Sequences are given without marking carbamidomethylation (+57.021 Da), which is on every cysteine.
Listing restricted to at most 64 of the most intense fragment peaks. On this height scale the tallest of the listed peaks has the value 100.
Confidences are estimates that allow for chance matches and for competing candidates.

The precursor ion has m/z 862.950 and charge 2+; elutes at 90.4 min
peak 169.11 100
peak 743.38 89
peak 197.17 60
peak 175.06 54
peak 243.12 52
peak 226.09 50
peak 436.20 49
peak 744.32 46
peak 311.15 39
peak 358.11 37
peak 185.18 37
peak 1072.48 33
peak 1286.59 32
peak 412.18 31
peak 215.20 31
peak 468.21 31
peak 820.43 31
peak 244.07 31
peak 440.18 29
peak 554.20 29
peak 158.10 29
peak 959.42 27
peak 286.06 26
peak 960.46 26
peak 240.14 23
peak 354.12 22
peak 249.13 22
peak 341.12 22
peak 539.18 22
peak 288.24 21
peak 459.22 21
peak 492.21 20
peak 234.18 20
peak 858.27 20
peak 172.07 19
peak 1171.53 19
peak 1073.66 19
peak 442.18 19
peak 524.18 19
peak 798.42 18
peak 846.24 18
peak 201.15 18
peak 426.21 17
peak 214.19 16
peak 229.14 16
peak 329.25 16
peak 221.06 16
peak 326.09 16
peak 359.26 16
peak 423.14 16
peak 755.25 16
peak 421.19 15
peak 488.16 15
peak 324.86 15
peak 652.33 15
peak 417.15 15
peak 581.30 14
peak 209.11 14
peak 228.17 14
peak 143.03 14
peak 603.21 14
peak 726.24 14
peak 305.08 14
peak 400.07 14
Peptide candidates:
1. PVNQDVITDGLNNGIR: 0.99
PTMs: none | Chemical formula: C72H121N23O26 | Explained intensity: 40% | Bond coverage: 11 of 15 | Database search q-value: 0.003 | Source protein: Aspartate-semialdehyde dehydrogenase (asd, P0A9R0) | Residues: 113-128 | Organism: Escherichia coli | Measured neutral mass: 1723.885 Da | Residues whose order the peaks leave open: P1-V2, G10-N12, N13-G14
Annotation:
| m/z | ion |
|---|---|
| 175.06 | y(1) +R |
| 288.24 | y(2) +I |
| 459.22 | y(4) +NG |
| 743.38 | y(7) +GLN |
| 858.27 | y(8) +D |
| 959.42 | y(9) +T |
| 1072.48 | y(10) +I |
| 1171.53 | y(11) +V |
| 1286.59 | y(12) +D |
| 197.17 | b(2) +PV |
| 311.15 | b(3) +N |
| 554.20 | b(5) +QD |
| 158.10 | y(1)-NH3 |
| 442.18 | y(4)-NH3 |
| 421.19 | b(4)-H2O |
| 169.11 | a(2) |
| 744.32 | y(7) 13C |
| 1073.66 | y(10) 13C |

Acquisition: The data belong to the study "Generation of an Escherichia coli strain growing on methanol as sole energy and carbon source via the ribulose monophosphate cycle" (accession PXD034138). Sample: Escherichia coli. The sample: material: cells. The sample was digested using trypsin. The measurements were made on Orbitrap Fusion Lumos. MS2 resolution: low (0.5 m/z tolerance).